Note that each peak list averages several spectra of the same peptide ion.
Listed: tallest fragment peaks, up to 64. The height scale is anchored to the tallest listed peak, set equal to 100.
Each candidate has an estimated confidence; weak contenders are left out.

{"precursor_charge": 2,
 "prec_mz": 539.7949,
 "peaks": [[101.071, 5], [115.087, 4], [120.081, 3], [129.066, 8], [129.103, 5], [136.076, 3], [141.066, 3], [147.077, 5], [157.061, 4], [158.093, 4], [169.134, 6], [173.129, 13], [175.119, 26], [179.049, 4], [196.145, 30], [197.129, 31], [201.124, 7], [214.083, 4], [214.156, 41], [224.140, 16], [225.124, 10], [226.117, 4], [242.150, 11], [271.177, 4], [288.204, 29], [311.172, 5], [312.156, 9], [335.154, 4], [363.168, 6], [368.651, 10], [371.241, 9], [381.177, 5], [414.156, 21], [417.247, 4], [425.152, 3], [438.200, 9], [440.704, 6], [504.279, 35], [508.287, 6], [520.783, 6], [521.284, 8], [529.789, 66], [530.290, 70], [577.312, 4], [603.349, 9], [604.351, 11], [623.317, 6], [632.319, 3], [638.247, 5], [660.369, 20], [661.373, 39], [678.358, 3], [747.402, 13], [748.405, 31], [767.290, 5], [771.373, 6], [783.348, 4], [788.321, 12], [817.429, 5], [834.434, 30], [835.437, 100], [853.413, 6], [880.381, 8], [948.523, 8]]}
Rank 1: SRSSRSRSR
How sure: 0.99
Elemental formula: C39H75N21O15; Matched intensity: 23%; Taxon: Homo sapiens
Assigned peaks: 158.093 y1-NH3, 175.119 y1, 661.373 y5, 748.405 y6, 817.429 b7, 835.437 y7

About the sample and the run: The biological source of the sample is Homo sapiens. The fragments were produced by HCD.